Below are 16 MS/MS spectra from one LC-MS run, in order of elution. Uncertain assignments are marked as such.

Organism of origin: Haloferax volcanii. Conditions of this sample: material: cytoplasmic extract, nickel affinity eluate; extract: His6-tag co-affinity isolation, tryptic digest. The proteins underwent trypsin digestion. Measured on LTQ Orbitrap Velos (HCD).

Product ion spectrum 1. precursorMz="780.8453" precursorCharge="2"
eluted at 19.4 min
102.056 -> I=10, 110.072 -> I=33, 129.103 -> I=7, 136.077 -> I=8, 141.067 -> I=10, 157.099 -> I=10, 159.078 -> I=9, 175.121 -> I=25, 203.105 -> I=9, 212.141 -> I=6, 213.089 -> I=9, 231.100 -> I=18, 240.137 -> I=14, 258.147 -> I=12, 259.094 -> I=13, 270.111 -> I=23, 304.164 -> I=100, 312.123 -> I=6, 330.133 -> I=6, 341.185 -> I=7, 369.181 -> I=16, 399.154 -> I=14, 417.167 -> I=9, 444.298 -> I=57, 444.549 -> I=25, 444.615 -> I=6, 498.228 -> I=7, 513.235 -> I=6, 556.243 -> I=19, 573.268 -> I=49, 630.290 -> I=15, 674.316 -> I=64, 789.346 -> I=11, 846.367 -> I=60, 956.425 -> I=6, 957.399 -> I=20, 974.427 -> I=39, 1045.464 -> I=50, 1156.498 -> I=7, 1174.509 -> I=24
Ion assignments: 175.121 (y1 +R), 304.164 (y2 +E), 573.268 (y5 +PGD), 674.316 (y6 +T), 789.346 (y7 +D), 846.367 (y8 +G), 974.427 (y9 +Q), 1045.464 (y10 +A), 1174.509 (y11 +E), 157.099 (b2 +VG), 258.147 (b3 +T), 556.243 (y5-NH3), 956.425 (y9-H2O), 957.399 (y9-NH3), 1156.498 (y11-H2O), 240.137 (b3-H2O), 369.181 (b4-H2O), 498.228 (b5-H2O), 129.103 (a2), 141.067 (internal GT-H2O), 159.078 (internal GT), 203.105 (internal TE-CO), 213.089 (internal TE-H2O), 231.100 (internal TE), 259.094 (internal EE), 270.111 (internal PGD), 312.123 (internal EEA-H2O), 330.133 (internal EEA), 399.154 (internal PGDE), 417.167 (internal GTEE), 102.056 (immonium E)
ID: VGTEEAQGDTPGDER [confident, 99%]
Precursor mass error: +3.9 ppm | Intensity explained: 81%

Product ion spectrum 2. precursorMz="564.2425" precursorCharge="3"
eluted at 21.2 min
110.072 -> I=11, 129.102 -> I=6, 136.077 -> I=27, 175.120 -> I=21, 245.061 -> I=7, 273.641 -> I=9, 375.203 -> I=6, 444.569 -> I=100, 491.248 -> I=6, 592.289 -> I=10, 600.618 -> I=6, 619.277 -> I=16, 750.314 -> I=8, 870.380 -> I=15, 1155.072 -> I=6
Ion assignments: 175.120 (y1 +R), 375.203 (y3 +AE), 619.277 (y5 +DE), 750.314 (y6 +M), 592.289 (b5), 870.380 (b7 +YD), 136.077 (immonium Y)
ID: YRGNTYDAMDEAER [fairly confident, 90%]
Precursor mass error: +0.2 ppm | Intensity explained: 41% | Protein match: DNA gyrase subunit B (gyrB, D4GZ01)

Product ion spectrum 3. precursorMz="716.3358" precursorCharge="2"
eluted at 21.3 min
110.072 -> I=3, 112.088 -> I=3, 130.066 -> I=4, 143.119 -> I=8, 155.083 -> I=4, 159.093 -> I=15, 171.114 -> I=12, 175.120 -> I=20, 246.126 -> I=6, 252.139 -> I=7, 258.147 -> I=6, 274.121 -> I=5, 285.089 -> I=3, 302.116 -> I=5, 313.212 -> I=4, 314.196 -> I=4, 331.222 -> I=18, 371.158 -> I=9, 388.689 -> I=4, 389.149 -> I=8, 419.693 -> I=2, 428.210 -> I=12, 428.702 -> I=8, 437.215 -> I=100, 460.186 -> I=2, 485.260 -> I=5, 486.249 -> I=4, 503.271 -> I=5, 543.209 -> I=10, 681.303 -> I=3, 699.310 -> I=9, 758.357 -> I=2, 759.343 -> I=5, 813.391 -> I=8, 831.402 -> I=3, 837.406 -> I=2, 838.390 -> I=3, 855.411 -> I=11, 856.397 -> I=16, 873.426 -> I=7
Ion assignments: 175.120 (y1 +R), 331.222 (y2 +R), 503.271 (y4 +GD), 388.689 (y7++ +GTD), 873.426 (y8 +P), 437.215 (y8++), 171.114 (b2 +VA), 258.147 (b3 +S), 313.212 (y2-H2O), 314.196 (y2-NH3), 485.260 (y4-H2O), 486.249 (y4-NH3), 758.357 (y7-H2O), 759.343 (y7-NH3), 855.411 (y8-H2O), 856.397 (y8-NH3), 428.210 (y8-H2O++), 428.702 (y8-NH3++), 143.119 (a2), 155.083 (internal PG), 246.126 (internal SW-CO), 274.121 (internal SW), 302.116 (internal WD), 371.158 (internal DPGT), 389.149 (internal SWD), 460.186 (internal ASWD), 543.209 (internal PGTDGD), 112.088 (immonium R-NH3), 159.093 (immonium W)
ID: VASWDPGTDGDRR [confident, 99%]
Precursor mass error: +2.2 ppm | Intensity explained: 87%

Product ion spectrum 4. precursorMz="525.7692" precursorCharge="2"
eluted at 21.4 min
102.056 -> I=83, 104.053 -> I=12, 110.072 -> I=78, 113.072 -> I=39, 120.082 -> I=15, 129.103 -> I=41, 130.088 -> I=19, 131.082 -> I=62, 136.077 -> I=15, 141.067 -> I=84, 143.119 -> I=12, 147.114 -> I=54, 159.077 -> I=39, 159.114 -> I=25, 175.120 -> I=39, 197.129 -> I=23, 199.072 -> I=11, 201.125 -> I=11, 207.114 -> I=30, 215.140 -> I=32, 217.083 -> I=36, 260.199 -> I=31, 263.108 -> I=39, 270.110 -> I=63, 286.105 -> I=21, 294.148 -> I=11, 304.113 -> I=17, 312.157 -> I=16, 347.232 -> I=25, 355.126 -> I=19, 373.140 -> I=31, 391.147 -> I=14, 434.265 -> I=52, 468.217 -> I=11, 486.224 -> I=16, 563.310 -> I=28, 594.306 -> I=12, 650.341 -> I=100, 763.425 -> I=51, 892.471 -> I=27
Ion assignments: 147.114 (y1 +K), 260.199 (y2 +I), 347.232 (y3 +S), 434.265 (y4 +S), 563.310 (y5 +E), 650.341 (y6 +S), 763.425 (y7 +L), 892.471 (y8 +E), 159.077 (b2 +GT), 129.103 (y1-H2O), 130.088 (y1-NH3), 141.067 (b2-H2O), 270.110 (b3-H2O), 131.082 (a2), 199.072 (internal SE-H2O), 201.125 (internal LS), 217.083 (internal SE), 391.147 (internal SESS), 102.056 (immonium E)
ID: GTELSESSIK [confident, 99%]
Precursor mass error: -0.2 ppm | Intensity explained: 62% | Protein match: Tyrosine-type recombinase/integrase (FQA18_11365, A0A558G9V3)

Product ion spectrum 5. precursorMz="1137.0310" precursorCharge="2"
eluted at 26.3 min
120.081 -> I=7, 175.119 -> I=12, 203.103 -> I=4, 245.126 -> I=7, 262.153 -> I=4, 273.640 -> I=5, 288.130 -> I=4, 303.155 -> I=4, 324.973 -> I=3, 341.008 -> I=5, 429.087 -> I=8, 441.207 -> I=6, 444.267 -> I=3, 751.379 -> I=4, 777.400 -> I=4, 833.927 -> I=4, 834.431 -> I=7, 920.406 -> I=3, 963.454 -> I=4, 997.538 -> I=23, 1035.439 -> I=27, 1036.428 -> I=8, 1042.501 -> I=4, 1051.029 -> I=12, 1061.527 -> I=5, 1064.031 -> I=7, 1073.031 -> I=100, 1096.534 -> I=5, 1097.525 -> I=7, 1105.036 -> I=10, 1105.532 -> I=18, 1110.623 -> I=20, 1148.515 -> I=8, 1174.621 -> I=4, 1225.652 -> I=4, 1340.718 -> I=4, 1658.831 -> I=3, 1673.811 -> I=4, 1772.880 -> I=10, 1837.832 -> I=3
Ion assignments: 175.119 (y1 +R), 262.153 (y2 +S), 1061.527 (y10), 1174.621 (y11 +L), 203.103 (b2 +TT), 245.126 (y2-NH3), 997.538 (y10-CH4SO), 1110.623 (y11-CH4SO), 1225.652 (y12-CH4SO), 920.406 (b8-CH4SO), 1035.439 (b9-CH4SO), 1148.515 (b10-CH4SO), 1105.036 (p-CH4SO++), 120.081 (immonium F), 1105.532 (p-CH4SO++ isotope)
ID: TTFESM(+15.99)RDDLPGSAQIVM(+15.99)SR [fairly confident, 90%]
Precursor mass error: +0.5 ppm | Intensity explained: 41% | Protein match: Dihydrofolate reductase HdrA (hdrA, P15093)

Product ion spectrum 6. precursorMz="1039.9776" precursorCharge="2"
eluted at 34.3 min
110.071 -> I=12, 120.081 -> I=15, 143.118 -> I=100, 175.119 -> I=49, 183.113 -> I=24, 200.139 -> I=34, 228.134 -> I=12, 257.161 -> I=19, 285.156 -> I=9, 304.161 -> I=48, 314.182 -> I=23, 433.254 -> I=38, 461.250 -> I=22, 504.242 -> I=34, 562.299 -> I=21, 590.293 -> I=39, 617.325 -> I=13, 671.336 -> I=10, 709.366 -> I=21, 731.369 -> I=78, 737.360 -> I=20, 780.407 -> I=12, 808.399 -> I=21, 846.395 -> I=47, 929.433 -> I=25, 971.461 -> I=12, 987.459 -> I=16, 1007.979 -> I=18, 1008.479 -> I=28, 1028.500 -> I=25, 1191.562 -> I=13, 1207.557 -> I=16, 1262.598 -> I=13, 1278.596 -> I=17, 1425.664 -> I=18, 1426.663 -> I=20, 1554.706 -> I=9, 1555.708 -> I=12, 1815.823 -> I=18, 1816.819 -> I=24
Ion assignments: 175.119 (y1 +R), 304.161 (y2 +E), 504.242 (y4 +AE), 617.325 (y5 +L), 731.369 (y6 +N), 846.395 (y7 +D), 987.459 (b9), 929.433 (y8-CH4SO), 1028.500 (y9-CH4SO), 1191.562 (y10-CH4SO), 1262.598 (y11-CH4SO), 1007.979 (p-CH4SO++), 120.081 (immonium F), 1008.479 (p-CH4SO++ isotope)
ID: GKSGFEFAYVM(+15.99)DNLAEER [fairly confident, 90%]
Precursor mass error: -0.4 ppm | Intensity explained: 42% | Protein match: Elongation factor 1-alpha (tef1a2, D4GWR0)

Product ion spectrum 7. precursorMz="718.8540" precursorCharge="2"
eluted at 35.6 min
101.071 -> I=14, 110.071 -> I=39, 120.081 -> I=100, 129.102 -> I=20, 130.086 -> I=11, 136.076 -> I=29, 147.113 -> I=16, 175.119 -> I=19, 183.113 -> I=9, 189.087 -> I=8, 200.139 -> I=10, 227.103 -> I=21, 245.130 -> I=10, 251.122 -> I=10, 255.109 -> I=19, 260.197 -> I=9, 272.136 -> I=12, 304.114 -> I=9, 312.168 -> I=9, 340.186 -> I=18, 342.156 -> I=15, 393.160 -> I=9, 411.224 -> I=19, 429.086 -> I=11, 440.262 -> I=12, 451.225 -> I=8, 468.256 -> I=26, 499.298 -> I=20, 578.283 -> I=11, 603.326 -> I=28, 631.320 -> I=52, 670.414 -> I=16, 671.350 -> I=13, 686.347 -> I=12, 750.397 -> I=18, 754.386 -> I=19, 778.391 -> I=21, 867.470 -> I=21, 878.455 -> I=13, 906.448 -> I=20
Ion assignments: 175.119 (y1 +R), 499.298 (y5), 671.350 (y7 +GD), 393.160 (b3 +MFN), 312.168 (y3-NH3), 754.386 (y8-CH4SO), 867.470 (y9-CH4SO), 251.122 (a2), 120.081 (immonium F)
ID: MFNILM(+15.99)GDAVGPR [fairly confident, 90%]
Precursor mass error: -1.2 ppm | Intensity explained: 29% | Protein match: DNA gyrase subunit B (gyrB, D4GZ01)

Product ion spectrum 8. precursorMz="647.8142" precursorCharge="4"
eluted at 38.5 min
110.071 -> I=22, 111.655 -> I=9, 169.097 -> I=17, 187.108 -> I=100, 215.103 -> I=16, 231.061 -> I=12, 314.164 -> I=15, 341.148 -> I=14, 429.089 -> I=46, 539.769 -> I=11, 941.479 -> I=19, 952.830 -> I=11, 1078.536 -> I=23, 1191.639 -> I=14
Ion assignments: 941.479 (y9), 1078.536 (y10 +H), 539.769 (y10++), 1191.639 (y11 +L), 215.103 (b2 +DV), 187.108 (a2), 169.097 (internal PA), 231.061 (internal DD), 110.071 (immonium H)
ID: DVDDDPAGDAIAELLHEAGHSVSVR [tentative, 60%]; alternatively another sequence or form [tentative, 40%]

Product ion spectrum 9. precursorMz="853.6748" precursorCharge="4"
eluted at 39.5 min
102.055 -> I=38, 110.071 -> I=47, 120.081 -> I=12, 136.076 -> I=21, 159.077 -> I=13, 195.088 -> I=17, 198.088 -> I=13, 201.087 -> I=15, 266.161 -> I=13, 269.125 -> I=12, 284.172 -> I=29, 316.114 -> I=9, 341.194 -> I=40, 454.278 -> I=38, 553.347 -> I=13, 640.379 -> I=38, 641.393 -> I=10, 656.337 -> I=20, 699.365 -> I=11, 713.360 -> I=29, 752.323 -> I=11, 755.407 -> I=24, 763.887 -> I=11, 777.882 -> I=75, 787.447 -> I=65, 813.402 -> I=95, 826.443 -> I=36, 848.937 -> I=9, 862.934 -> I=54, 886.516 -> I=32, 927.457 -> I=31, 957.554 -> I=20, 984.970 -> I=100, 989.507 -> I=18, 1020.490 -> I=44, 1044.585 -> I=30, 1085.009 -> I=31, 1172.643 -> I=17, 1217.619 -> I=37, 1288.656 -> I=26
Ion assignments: 284.172 (y2 +HK), 341.194 (y3 +G), 454.278 (y4 +L), 553.347 (y5 +V), 640.379 (y6 +S), 787.447 (y7 +F), 886.516 (y8 +V), 957.554 (y9 +A), 1044.585 (y10 +S), 1172.643 (y12 +GA), 656.337 (b6), 755.407 (b7 +V), 826.443 (b8 +A), 989.507 (b9 +Y), 1217.619 (b11 +LD), 1288.656 (b12 +A), 713.360 (b13++ +H), 777.882 (b14++ +E), 813.402 (b15++ +A), 862.934 (b16++ +V), 927.457 (b17++ +E), 984.970 (b18++ +D), 1020.490 (b19++ +A), 1085.009 (b20++ +E), 266.161 (y2-H2O), 159.077 (internal AS), 195.088 (internal GH), 201.087 (internal EA), 316.114 (internal EEG), 102.055 (immonium E), 110.071 (immonium H), 120.081 (immonium F), 136.076 (immonium Y)
ID: RAIEEGVAYLDAHEAVEDAEAGASAVFSVLGHK [confident, 99%]
Precursor mass error: -1.2 ppm | Intensity explained: 94%

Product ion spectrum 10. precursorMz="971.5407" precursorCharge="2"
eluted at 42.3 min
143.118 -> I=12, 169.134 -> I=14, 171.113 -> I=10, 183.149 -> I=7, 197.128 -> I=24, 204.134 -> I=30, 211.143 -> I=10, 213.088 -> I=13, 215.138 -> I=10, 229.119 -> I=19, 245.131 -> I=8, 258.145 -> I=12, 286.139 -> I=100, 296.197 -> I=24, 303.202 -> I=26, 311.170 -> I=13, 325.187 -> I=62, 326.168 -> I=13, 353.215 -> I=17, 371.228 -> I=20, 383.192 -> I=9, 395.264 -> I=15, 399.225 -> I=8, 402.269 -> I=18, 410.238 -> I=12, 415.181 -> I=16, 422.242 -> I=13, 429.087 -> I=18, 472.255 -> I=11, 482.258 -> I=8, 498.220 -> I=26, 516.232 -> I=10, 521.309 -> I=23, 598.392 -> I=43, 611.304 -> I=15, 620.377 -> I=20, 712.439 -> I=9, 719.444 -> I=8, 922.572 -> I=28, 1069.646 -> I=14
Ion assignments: 204.134 (y2 +GK), 303.202 (y3 +V), 402.269 (y4 +V), 598.392 (y6 +PV), 712.439 (y7 +N), 922.572 (y9 +PL), 1069.646 (y10 +F), 229.119 (b2 +ID), 286.139 (b3 +G), 399.225 (b4 +L), 611.304 (b6-H2O), 258.145 (a3), 371.228 (a4), 143.118 (internal GL-CO), 169.134 (internal PV-CO), 171.113 (internal GL), 183.149 (internal PL-CO), 197.128 (internal PV), 211.143 (internal PL), 215.138 (internal TL), 245.131 (internal LM), 296.197 (internal PVV), 311.170 (internal NPV), 325.187 (internal PLN), 395.264 (internal PVVV), 410.238 (internal NPVV), 415.181 (internal DGLE), 422.242 (internal PLNP), 472.255 (internal FPLN), 521.309 (internal PLNPV), 620.377 (internal PLNPVV)
ID: IDGLETLMFPLNPVVVGK [confident, 99%]
Precursor mass error: +1.2 ppm | Intensity explained: 84% | Protein match: Aldo/keto reductase (JK351_04475, A0A8T5CLV1)

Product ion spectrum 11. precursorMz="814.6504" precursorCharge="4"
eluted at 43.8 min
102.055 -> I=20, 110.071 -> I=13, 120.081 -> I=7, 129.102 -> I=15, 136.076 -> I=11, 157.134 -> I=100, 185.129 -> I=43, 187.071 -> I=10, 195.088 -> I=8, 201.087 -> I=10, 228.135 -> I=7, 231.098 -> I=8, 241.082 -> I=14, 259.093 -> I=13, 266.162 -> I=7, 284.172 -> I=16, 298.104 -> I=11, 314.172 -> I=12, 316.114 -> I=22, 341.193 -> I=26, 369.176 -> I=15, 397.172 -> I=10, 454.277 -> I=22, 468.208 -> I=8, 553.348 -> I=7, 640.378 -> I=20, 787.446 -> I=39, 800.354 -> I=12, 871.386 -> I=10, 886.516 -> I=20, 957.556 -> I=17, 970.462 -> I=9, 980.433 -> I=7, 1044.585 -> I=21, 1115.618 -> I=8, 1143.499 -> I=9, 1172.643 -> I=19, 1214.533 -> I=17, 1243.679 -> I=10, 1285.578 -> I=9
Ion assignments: 284.172 (y2 +HK), 341.193 (y3 +G), 454.277 (y4 +L), 553.348 (y5 +V), 640.378 (y6 +S), 787.446 (y7 +F), 886.516 (y8 +V), 957.556 (y9 +A), 1044.585 (y10 +S), 1115.618 (y11 +A), 1172.643 (y12 +G), 1243.679 (y13 +A), 185.129 (b2 +AI), 314.172 (b3 +E), 129.102 (y1-H2O), 266.162 (y2-H2O), 157.134 (a2), 187.071 (internal EG), 195.088 (internal GH), 201.087 (internal EA), 228.135 (internal GVA), 231.098 (internal EE-CO), 241.082 (internal EE-H2O), 259.093 (internal EE), 298.104 (internal EEG-H2O), 316.114 (internal EEG), 102.055 (immonium E), 110.071 (immonium H), 120.081 (immonium F), 136.076 (immonium Y)
ID: AIEEGVAYLDAHEAVEDAEAGASAVFSVLGHK [fairly confident, 90%]
Precursor mass error: -0.2 ppm | Intensity explained: 84%

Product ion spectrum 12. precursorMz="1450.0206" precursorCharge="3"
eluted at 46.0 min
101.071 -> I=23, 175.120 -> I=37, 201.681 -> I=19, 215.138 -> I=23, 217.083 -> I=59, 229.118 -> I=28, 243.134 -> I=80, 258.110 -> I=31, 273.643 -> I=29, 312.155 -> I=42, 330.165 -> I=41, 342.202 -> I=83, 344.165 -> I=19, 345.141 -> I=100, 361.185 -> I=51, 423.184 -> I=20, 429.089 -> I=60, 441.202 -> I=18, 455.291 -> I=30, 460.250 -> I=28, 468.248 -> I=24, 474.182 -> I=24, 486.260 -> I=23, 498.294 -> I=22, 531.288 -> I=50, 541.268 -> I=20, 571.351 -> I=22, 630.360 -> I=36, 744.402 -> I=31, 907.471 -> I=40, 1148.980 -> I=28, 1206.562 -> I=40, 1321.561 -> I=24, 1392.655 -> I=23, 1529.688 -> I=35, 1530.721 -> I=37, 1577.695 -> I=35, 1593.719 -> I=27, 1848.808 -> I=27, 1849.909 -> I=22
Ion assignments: 175.120 (y1 +R), 361.185 (y3 +GE), 460.250 (y4 +V), 531.288 (y5 +A), 630.360 (y6 +V), 744.402 (y7 +N), 907.471 (y8 +Y), 1593.719 (y14), 243.134 (b2 +LE), 330.165 (b3 +S), 312.155 (b3-H2O), 441.202 (b4-H2O), 1530.721 (b29-H2O++), 215.138 (a2), 258.110 (internal ADA), 342.202 (internal LDL), 345.141 (internal SEQ), 455.291 (internal LDLI), 474.182 (internal ESEQ), 101.071 (immonium Q)
ID: LESEQVTGVLDLILSEM(+15.99)ADAYAAGYVHADM(+15.99)SEYNVAVGER [fairly confident, 90%]
Precursor mass error: +4.6 ppm | Intensity explained: 59%

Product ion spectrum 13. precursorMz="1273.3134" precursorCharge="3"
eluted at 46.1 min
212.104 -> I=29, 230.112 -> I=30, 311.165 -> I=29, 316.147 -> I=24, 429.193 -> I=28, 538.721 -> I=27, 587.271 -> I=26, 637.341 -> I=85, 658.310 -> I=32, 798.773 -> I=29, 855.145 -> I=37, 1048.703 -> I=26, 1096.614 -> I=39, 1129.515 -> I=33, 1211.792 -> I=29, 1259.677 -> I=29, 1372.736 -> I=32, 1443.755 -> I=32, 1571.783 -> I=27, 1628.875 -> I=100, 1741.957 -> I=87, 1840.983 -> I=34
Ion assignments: 637.341 (y5), 1259.677 (y10), 1372.736 (y11 +I), 1443.755 (y12 +A), 1628.875 (y15 +GGA), 1741.957 (y16 +I), 1840.983 (y17 +V), 230.112 (b3 +AAS), 587.271 (b6 +VEE), 658.310 (b7 +A), 1571.783 (y30-H2O++), 212.104 (b3-H2O), 311.165 (b4-H2O)
ID: AASVEEAVDIAASLDAETAYVIGGAAIYALFQPHLDR [fairly confident, 90%]
Precursor mass error: -0.7 ppm | Intensity explained: 68% | Protein match: Dihydrofolate reductase HdrA (hdrA, P15093)

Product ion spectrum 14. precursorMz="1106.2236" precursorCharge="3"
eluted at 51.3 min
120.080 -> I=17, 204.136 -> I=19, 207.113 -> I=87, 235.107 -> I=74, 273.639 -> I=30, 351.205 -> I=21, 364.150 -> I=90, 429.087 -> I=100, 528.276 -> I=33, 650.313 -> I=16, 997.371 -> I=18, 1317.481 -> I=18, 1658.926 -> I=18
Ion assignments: 204.136 (y2 +GK), 351.205 (y3 +F), 235.107 (b2 +SF), 364.150 (b3 +E), 207.113 (a2), 120.080 (immonium F)
ID: SFELVEVNPILDEHNETATLATELAASAFGK [tentative, 60%]; alternatively another sequence or form [tentative, 40%]

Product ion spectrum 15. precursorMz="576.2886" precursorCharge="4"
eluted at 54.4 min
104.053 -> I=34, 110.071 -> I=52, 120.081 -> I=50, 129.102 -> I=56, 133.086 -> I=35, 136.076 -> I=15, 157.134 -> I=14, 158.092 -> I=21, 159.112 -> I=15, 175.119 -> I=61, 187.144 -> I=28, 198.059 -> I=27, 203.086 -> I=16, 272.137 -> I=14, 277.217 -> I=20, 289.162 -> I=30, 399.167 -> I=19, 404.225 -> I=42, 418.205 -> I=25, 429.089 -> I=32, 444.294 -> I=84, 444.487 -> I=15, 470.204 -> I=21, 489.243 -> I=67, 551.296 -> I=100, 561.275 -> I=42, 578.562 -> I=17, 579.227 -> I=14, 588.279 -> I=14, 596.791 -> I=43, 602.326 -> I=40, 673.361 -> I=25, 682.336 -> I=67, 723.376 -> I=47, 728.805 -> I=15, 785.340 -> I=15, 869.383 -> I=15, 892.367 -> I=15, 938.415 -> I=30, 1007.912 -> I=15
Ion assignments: 175.119 (y1 +R), 404.225 (y3 +TQ), 551.296 (y4 +F), 682.336 (y5 +M), 723.376 (b7), 561.275 (b10++ +PWD), 596.791 (b11++ +A), 158.092 (y1-NH3), 588.279 (b11-NH3++), 399.167 (internal PWD), 470.204 (internal PWDA), 104.053 (immonium M), 110.071 (immonium H), 120.081 (immonium F)
ID: KATGVEHPWDAISDLMFTQR [fairly confident, 90%]
Precursor mass error: +1.8 ppm | Intensity explained: 47%

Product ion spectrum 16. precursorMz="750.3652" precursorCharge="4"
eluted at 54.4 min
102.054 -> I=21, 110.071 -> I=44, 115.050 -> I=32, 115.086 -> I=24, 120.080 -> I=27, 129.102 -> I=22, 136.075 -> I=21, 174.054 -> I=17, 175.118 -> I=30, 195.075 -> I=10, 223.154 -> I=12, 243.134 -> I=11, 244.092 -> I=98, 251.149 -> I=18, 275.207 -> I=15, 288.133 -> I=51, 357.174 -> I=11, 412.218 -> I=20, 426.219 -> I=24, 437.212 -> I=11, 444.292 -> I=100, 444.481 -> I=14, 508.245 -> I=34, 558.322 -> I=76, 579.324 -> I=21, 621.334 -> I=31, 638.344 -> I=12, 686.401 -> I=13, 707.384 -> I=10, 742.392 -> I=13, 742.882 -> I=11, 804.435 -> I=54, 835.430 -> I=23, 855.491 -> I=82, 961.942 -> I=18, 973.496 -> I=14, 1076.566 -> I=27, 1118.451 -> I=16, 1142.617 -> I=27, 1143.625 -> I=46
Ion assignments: 175.118 (y1 +R), 579.324 (y5), 707.384 (y6 +Q), 804.435 (y7 +P), 251.149 (b2 +HL), 437.212 (b4 +DA), 508.245 (b5 +A), 621.334 (b6 +L), 835.430 (b8 +VD), 223.154 (a2), 102.054 (immonium E), 110.071 (immonium H), 136.075 (immonium Y)
ID: HLDAALVDLESEATRIDDDDPQAGYLR [fairly confident, 90%]
Precursor mass error: +0.0 ppm | Intensity explained: 28% | Protein match: DUF3209 family protein (GOC85_11635, A0A8T5C829)